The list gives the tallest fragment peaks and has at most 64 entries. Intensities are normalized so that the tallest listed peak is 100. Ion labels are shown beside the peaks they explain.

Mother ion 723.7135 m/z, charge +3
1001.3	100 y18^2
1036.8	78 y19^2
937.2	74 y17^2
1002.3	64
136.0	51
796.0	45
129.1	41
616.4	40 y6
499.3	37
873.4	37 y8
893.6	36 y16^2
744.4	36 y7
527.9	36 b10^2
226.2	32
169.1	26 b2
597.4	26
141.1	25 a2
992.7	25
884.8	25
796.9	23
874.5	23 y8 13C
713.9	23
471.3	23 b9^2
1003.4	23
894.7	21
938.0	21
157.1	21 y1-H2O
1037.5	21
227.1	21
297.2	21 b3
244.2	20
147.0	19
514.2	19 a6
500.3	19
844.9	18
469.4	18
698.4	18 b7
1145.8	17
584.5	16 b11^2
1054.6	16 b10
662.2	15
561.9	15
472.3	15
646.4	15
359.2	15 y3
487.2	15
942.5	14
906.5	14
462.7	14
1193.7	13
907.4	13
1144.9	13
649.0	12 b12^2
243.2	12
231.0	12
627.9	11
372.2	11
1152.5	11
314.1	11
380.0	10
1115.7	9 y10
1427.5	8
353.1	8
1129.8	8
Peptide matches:
1. PAQSASRENLLEEQGSIALR (prob. 0.99)
Formula: C90H153N29O33
Error: +0.1 ppm
Intensity explained: 44%
Cleavages seen: 12 of 19
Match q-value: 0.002
Protein: Spectrin alpha chain, non-erythrocytic 1 (Sptan1, P16546)
Position in protein: 1026-1045
Taxon: Mus musculus
Termini: one end was not made by the enzyme

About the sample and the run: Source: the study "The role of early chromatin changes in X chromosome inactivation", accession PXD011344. The sample analysed here came from Mus musculus. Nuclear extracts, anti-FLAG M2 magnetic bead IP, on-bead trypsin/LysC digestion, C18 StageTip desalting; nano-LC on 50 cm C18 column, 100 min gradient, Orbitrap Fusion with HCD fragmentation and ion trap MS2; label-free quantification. Sample conditions: strain: TX1072 female embryonic stem cell line or derived clone; material: embryonic stem cell nuclear extract; extract: anti-FLAG immunoprecipitation, on-bead digest. Proteolytic enzyme: trypsin. Setup: Orbitrap Fusion, HCD. Fragment tolerance: 0.5 m/z.